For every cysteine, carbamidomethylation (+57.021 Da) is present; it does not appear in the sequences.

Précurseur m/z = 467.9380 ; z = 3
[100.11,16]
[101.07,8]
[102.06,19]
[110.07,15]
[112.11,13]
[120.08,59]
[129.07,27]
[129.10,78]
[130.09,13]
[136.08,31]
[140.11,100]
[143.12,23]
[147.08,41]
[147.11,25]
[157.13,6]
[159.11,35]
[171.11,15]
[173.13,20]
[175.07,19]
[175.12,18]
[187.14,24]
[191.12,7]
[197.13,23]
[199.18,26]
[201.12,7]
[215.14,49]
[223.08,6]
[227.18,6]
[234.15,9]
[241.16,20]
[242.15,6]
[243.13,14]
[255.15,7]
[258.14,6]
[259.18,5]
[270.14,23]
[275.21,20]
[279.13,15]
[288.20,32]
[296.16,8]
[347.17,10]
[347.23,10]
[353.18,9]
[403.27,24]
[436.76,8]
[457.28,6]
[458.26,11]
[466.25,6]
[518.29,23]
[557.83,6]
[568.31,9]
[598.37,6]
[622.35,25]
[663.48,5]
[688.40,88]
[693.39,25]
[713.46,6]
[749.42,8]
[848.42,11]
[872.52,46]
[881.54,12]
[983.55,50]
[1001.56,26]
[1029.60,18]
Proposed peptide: SSLLEK(prop)GLDGAKK
Est. probability: 90%
Theoretical neutral mass: 1400.7875 Da
Precursor mass error: +3.3 ppm
Source protein: Dermcidin (DCD, P81605)
Location: 63-75
Interpreted peaks: {"102.06": "imm. E", "129.10": "y1-H2O", "130.09": "y1-NH3", "147.08": "a2", "147.11": "y1", "175.07": "b2", "270.14": "b3-H2O", "275.21": "y2", "403.27": "y4", "436.76": "y8^2+", "518.29": "y5", "557.83": "y10^2+", "688.40": "y7", "872.52": "y8", "983.55": "y9-H2O", "1001.56": "y9"}

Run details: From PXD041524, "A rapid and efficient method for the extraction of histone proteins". The sample material stems from Saccharomyces cerevisiae. Enzymatic digestion was performed using trypsin. The experiment used Q Exactive HF as its mass spectrometer.